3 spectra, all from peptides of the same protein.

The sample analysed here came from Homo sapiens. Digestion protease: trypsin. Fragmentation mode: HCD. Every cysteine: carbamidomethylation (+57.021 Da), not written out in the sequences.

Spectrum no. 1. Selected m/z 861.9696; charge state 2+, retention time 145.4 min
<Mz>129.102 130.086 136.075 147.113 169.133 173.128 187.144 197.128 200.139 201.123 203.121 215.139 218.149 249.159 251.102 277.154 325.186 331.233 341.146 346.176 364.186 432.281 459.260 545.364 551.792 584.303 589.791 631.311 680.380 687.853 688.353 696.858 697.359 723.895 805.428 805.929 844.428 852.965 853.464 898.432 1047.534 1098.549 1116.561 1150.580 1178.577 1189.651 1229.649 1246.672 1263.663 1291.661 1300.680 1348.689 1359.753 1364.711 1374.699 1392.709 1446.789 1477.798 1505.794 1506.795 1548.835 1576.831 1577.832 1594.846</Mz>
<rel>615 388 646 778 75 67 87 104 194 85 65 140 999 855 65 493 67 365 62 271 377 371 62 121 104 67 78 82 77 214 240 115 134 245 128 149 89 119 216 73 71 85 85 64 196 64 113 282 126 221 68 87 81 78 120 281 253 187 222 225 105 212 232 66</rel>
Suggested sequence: LYSLGNGRWMLTLAK - confident, 99%
Matched peaks: y1+ (147.113) | y2+ (218.149) | y3+ (331.233) | y4+ (432.281) | y5+ (545.364) | y10+ (1189.651) | y11+ (1246.672) | y12+ (1359.753) | y12++ (680.380) | y13+ (1446.789) | y13++ (723.895) | y14++ (805.428) | b2+ (277.154) | b3+ (364.186) | b9+ (1047.534) | b10+ (1178.577) | b10++ (589.791) | b11+ (1291.661) | b12+ (1392.709) | b12++ (696.858) | b13+ (1505.794) | b14+ (1576.831) | y1-H2O+ (129.102) | y1-NH3+ (130.086) | y2-H2O+ (200.139) | y2-NH3+ (201.123) | y11-NH3+ (1229.649) | b3-H2O+ (346.176) | b4-H2O+ (459.260) | b6-NH3+ (631.311) | b8-NH3+ (844.428) | b12-H2O+ (1374.699) | b12-H2O++ (687.853) | a2+ (249.159) | a10+ (1150.580) | a11+ (1263.663) | a12+ (1364.711) | a13+ (1477.798) | a14+ (1548.835) | prec-H2O++ (852.965) | prec-NH3++ (853.464) | int. LT-CO (187.144) | int. LT-H2O (197.128) | int. LT (215.139) | int. YS (251.102) | immonium Y (136.075) | b12-H2O++ M+1 (688.353) | b12++ M+1 (697.359) | y14++ M+1 (805.929) | b13+ M+1 (1506.795) | b14+ M+1 (1577.832)

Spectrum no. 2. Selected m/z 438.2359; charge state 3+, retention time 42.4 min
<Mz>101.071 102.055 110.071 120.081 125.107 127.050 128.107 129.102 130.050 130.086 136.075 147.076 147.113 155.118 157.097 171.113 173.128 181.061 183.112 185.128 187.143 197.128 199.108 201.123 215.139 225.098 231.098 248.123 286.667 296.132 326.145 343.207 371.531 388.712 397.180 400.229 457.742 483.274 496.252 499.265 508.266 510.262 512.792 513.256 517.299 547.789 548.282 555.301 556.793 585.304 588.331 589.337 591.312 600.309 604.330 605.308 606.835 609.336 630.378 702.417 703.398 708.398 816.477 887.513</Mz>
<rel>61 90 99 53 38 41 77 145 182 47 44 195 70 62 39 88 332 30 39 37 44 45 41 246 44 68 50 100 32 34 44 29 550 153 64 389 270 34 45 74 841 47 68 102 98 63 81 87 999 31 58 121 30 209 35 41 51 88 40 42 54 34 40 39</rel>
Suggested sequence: LSPTDNLPRGSR - confident, 99%
Matched peaks: y5++ (286.667) | y6++ (343.207) | y7++ (400.229) | y8++ (457.742) | y9++ (508.266) | y10++ (556.793) | y10+++ (371.531) | y11++ (600.309) | b2+ (201.123) | y5-NH3+ (555.301) | y9-H2O++ (499.265) | y10-H2O++ (547.789) | y10-NH3++ (548.282) | b2-H2O+ (183.112) | a2+ (173.128) | int. PT-CO (171.113) | int. PT (199.108)

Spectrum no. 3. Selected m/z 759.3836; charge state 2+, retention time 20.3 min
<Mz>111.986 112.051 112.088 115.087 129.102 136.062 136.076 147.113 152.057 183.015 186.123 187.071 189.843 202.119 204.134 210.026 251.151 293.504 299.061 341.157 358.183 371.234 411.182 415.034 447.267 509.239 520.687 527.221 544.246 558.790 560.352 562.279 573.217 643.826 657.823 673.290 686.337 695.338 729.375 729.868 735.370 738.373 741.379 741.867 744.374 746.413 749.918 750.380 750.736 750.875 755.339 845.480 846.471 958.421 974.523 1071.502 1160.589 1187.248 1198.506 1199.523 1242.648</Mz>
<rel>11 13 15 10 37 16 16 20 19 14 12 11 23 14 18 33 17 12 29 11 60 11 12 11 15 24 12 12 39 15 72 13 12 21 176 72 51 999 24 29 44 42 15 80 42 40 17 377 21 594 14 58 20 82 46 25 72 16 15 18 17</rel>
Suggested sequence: GGSRGEEVGELSRGK - confident, 99%
Matched peaks: y1+ (147.113) | y2+ (204.134) | y4+ (447.267) | y5+ (560.352) | y7+ (746.413) | y8+ (845.480) | y9+ (974.523) | y11+ (1160.589) | b4+ (358.183) | b6+ (544.246) | b7+ (673.290) | b10+ (958.421) | b11+ (1071.502) | b13++ (657.823) | b14++ (686.337) | y1-H2O+ (129.102) | y2-H2O+ (186.123) | b4-NH3+ (341.157) | b6-NH3+ (527.221) | b8-NH3+ (755.339) | prec-H2O++ (750.380) | prec-NH3++ (750.875) | int. GE (187.071) | immonium R-NH3 (112.088)

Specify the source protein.
2',3'-cyclic-nucleotide 3'-phosphodiesterase (CNP, P09543).

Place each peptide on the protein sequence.
LSPTDNLPRGSR (317-328), GGSRGEEVGELSRGK (357-371), LYSLGNGRWMLTLAK (372-386).

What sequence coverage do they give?
Covered: 42 of 421 residues = 10%.